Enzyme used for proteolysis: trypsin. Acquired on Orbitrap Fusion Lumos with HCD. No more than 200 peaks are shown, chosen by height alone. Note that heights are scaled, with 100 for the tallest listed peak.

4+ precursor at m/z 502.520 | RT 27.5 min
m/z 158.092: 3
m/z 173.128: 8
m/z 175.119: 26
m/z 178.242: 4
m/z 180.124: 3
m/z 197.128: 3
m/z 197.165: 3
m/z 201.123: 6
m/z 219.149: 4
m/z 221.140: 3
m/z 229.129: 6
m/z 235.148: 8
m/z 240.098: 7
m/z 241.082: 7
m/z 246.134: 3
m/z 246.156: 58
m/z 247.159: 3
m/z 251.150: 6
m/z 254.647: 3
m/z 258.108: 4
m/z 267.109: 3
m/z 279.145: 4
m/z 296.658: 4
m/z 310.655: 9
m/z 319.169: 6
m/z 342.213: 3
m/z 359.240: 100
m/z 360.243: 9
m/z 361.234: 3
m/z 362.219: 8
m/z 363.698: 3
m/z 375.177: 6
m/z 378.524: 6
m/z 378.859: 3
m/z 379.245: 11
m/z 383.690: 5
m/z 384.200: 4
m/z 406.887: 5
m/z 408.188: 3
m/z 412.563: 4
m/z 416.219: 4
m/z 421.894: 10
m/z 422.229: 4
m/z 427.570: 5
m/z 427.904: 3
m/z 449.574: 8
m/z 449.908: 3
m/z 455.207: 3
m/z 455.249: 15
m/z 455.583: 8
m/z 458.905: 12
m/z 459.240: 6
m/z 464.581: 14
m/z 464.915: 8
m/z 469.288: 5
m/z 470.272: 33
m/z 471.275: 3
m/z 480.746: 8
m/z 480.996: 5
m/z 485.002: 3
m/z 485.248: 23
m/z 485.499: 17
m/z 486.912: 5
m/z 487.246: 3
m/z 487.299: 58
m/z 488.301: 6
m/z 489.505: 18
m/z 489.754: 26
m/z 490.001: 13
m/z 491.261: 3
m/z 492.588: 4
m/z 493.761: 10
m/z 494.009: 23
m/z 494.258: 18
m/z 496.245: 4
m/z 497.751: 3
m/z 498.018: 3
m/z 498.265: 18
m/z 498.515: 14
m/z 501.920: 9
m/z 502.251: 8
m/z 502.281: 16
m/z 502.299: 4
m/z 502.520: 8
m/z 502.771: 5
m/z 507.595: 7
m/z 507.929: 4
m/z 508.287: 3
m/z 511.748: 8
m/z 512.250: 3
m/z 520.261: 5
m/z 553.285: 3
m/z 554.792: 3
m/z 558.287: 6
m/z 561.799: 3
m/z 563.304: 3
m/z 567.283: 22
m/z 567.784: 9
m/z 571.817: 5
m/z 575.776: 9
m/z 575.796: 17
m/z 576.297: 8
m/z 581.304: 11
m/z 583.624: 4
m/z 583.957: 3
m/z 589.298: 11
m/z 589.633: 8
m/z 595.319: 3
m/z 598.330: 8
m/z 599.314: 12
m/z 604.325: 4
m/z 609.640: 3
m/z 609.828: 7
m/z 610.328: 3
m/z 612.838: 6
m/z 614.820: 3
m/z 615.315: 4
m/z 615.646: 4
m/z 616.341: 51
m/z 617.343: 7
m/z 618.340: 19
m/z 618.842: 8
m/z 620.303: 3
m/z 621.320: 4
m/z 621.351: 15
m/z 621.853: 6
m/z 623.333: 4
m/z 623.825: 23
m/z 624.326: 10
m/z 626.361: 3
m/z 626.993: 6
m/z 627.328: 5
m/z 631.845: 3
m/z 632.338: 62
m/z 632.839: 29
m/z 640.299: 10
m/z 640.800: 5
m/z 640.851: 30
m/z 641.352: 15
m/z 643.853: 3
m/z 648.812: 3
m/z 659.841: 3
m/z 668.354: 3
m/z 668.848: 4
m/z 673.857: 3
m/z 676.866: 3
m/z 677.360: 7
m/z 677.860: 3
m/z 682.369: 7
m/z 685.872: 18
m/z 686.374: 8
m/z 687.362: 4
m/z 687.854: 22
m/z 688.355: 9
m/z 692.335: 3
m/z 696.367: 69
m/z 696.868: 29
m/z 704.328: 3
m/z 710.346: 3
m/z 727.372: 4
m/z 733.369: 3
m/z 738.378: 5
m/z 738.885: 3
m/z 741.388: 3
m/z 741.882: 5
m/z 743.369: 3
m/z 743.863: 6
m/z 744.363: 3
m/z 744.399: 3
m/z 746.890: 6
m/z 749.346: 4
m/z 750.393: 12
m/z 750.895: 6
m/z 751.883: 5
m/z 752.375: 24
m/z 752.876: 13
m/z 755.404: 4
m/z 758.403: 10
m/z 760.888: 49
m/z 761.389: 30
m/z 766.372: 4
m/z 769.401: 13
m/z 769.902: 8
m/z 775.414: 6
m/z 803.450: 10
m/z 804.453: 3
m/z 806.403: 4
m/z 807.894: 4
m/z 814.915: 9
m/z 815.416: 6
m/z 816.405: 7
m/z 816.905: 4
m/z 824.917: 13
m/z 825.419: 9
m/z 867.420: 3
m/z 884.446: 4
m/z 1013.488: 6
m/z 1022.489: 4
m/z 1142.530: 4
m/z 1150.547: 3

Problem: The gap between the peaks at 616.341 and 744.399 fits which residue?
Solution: The distance between the peaks is 128.058, which fits the residue mass of glutamine (Q), 128.059.

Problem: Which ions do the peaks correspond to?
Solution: y1 +R 175.12 | y2 +A 246.16 | y3 +L 359.24 | y3^2 180.12 | y4 +Q 487.30 | y5 +E 616.34 | y6 +Q 744.40 | y8^2 +EL 493.76 | y9^2 +R 571.82 | y10^2 +V 621.35 | y11^2 +E 685.87 | y12^2 +E 750.39 | y13^2 +E 814.92 | y14^3 +H 589.30 | y15^3 +I 626.99 | b3 +KIH 379.25 | b4 +E 508.29 | b4^2 254.65 | b5^2 +E 319.17 | b6 +E 766.37 | b6^2 383.69 | b9^2 +VRE 575.80 | b9^3 384.20 | b10^2 +L 632.34 | b10^3 421.89 | b11^2 +Q 696.37 | b11^3 464.58 | b12^2 +E 760.89 | b12^3 507.60 | b13^2 +Q 824.92 | y1-NH3 158.09 | y2-NH3 229.13 | y3-NH3 342.21 | y4-H2O 469.29 | y4-NH3 470.27 | y5-H2O 598.33 | y5-NH3 599.31 | y6-NH3 727.37 | y6-H2O^2 363.70 | y8-NH3^2 485.25 | y9-NH3^2 563.30 | y10-NH3^2 612.84 | y11-H2O^2 676.87 | y11-NH3^2 677.36 | y12-H2O^2 741.39 | y12-NH3^2 741.88 | y13-NH3^2 806.40 | b3-H2O 361.23 | b3-NH3 362.22 | b4-NH3 491.26 | b4-NH3^2 246.13 | b5-NH3 620.30 | b5-NH3^2 310.66 | b6-NH3 749.35 | b6-NH3^2 375.18 | b9-NH3^2 567.28 | b10-H2O^2 623.33 | b10-NH3^2 623.83 | b11-H2O^2 687.36 | b11-NH3^2 687.85 | b12-H2O^2 751.88 | b12-NH3^2 752.38 | b13-NH3^2 816.41 | a6 738.38 | p-H2O^4 498.02 | p-NH3^4 498.27 | p^4 502.52 | int QE-H2O 240.10 | int IH 251.15 | int QE 258.11 | int HE 267.11 | y2 iso1 247.16 | y3 iso1 360.24 | b10^3 iso1 422.23 | b11^3 iso1 464.92 | y4-NH3 iso1 471.28 | y4 iso1 488.30 | p-NH3^4 iso1 498.52 | p^4 iso1 502.77 | b12^3 iso1 507.93 | b9-NH3^2 iso1 567.78 | b9^2 iso1 576.30 | y14^3 iso1 589.63 | y5 iso1 617.34 | y10^2 iso1 621.85 | b10-NH3^2 iso1 624.33 | y15^3 iso1 627.33 | b10^2 iso1 632.84 | y11-NH3^2 iso1 677.86 | y11^2 iso1 686.37 | b11-NH3^2 iso1 688.36 | b11^2 iso1 696.87 | y12^2 iso1 750.90 | b12-NH3^2 iso1 752.88 | b12^2 iso1 761.39 | y13^2 iso1 815.42 | b13-NH3^2 iso1 816.91 | b13^2 iso1 825.42

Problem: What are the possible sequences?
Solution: KIHEEEVRELQEQLAR [0.99]

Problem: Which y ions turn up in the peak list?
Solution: y1, y2, y3, y4, y5, y6, y8, y9, y10, y11, y12, y13, y14 and y15.

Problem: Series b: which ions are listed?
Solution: b3, b4, b5, b6, b9, b10, b11, b12 and b13.

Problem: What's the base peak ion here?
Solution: You are looking at y3 at m/z 359.240, which corresponds to the last 3 residues (LAR), charge 1+.